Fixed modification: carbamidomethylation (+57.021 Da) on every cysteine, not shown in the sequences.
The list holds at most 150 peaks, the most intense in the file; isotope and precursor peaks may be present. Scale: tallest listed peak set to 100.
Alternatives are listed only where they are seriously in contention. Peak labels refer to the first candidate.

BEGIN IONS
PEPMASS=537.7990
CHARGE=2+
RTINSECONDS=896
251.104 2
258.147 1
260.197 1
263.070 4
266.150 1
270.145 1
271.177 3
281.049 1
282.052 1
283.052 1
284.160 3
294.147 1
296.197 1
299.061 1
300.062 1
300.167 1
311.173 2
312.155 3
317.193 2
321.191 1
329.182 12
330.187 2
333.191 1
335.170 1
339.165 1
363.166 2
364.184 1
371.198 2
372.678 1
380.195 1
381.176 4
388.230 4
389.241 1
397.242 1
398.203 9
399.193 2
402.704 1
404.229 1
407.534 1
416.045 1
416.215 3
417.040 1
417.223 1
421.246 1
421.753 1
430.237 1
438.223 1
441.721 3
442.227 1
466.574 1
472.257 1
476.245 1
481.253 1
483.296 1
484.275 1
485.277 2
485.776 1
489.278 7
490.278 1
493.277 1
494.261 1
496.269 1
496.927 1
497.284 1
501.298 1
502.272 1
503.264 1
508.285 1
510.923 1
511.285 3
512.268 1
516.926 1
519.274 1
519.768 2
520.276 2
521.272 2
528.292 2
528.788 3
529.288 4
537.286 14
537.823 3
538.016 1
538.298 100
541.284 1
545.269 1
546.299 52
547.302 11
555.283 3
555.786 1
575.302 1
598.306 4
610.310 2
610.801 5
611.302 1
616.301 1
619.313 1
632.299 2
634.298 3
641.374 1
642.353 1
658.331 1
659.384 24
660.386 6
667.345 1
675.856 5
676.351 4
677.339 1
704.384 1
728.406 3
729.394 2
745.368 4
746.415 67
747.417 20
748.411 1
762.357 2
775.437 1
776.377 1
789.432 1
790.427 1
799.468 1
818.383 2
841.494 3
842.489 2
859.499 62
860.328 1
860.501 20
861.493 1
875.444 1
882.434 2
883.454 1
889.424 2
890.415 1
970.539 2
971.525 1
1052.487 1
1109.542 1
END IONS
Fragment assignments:
y8+: 746.415
y9+: 859.499
y6+: 546.299
y7+: 659.384
y9+ isotope: 860.501
y8+ isotope: 747.417
b3+: 329.182
y6+ isotope: 547.302
b4-H2O+: 398.203
y5+: 489.278
y7+ isotope: 660.386
y4+: 388.230
p-H2O++ isotope: 529.288
b5-H2O+: 511.285
y8-H2O+: 728.406
b4+: 416.215
p-H2O++: 528.788
b3-NH3+: 312.155
y9-H2O+: 841.494
y3+: 317.193
y10-H2O++: 485.277
b3-H2O+: 311.173
y10-NH3+: 970.539
y6-H2O+: 528.292
b3+ isotope: 330.187
y8-NH3+: 729.394
y5+ isotope: 490.278
y10-H2O++ isotope: 485.776
SLG internal: 258.147
y3-NH3+: 300.167
y7-H2O+: 641.374
y9-H2O++: 421.246
b5-NH3+: 512.268
y7-NH3+: 642.353
y7-H2O++: 321.191
b10-NH3+: 883.454
Call: SQLSLGTAAAR (secure)
Modifications: none | Elemental formula: C44H79N15O16 | Mass error: +0.5 ppm | Share of listed intensity explained: 58% | Bonds covered: 7 of 10 | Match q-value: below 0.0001 | Residues the ladder does not order: S1-Q2, A9-R11
Probably mixed in: DM[+15.9949]LQAGVHFGHQTR (3+, m/z 538.26): b2+ 263.070, y4+ 541.284, y5+ 598.306, y6+ 745.368, y7+ 882.434

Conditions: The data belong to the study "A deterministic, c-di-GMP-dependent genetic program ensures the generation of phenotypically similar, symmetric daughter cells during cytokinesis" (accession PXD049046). The analysed material came from Myxococcus xanthus. Recorded for this sample: material: cells; treatment: biotin 100 µM and cephalexin 35 µg/ml; time: 4 h; medium: 1% CTT liquid medium; extract: streptavidin enrichment of biotinylated proteins, on-bead tryptic digest. Proteins were proteolysed with trypsin. MS instrument: Orbitrap Exploris 480 | fragmentation: HCD.